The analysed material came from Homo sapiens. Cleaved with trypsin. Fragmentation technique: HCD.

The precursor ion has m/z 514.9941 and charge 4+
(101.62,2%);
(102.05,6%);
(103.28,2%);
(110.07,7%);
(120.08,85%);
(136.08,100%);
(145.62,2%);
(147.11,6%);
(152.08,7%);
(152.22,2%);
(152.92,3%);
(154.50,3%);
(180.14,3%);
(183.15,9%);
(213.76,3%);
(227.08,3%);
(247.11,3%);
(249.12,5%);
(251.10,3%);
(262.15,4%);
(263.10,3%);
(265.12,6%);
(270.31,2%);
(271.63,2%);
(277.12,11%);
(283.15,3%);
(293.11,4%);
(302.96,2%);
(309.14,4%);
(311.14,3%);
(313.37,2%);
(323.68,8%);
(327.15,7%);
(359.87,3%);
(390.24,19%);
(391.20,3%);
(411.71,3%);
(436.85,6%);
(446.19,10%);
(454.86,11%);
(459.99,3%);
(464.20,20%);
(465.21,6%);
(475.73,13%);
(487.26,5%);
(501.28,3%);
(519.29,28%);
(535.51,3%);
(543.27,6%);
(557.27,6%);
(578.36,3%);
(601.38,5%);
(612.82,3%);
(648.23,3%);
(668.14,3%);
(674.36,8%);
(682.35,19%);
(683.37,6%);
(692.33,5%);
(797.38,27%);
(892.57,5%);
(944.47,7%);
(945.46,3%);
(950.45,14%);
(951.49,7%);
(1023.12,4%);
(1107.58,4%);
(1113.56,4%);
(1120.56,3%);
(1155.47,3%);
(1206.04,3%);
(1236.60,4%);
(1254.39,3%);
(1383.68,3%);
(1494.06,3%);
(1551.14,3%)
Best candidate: [+42.0106]-HFHPLFEYFDYESRK, probability 99%
Modifications: acetylation on the N-terminus
Monoisotopic mass: 2055.9479 Da
Mass error: -0.3 ppm
Intensity explained: 66%
Protein match: Vacuolar protein sorting-associated protein 35 (VPS35, Q96QK1)
Species: Homo sapiens
Precursor neutral mass: 2055.947 Da
Annotated peaks: 102.05 (imm E), 110.07 (imm H), 120.08 (imm F), 136.08 (imm Y), 147.11 (y1), 152.08 (a1), 249.12 (internal FE-CO), 263.10 (internal FD), 265.12 (internal EY-CO), 277.12 (internal FE), 293.11 (internal EY), 309.14 (b2-H2O), 327.15 (b2), 390.24 (y3), 446.19 (b3-H2O), 464.20 (b3), 475.73 (b7++), 501.28 (y4-H2O), 519.29 (y4), 557.27 (b8++), 682.35 (y5), 797.38 (y6), 950.45 (b7)